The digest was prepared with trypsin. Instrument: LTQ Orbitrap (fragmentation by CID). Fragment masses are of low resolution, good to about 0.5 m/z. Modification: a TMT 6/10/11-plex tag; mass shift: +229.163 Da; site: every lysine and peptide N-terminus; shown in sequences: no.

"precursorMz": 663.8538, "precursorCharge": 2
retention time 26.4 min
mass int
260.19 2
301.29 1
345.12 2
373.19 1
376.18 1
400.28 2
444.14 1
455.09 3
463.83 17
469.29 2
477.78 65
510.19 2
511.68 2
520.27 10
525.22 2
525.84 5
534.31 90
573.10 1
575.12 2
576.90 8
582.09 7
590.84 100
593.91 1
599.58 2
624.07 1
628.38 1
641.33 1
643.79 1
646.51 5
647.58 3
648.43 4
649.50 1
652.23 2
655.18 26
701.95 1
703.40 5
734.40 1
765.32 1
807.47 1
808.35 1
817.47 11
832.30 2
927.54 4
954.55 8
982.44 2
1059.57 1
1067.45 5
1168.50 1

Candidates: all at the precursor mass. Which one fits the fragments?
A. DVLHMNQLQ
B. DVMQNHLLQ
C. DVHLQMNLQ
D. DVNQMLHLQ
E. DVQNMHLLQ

Option B. Matched b and y ion counts: 7 for A, 15 for B, 7 for C, 10 for D and 13 for E.

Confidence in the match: 99%
Ion assignments:
b6++: 477.78
y4: 510.19
b7++: 534.31
b8++: 590.84
b4: 703.40
b5: 817.47
b6: 954.55
b7: 1067.45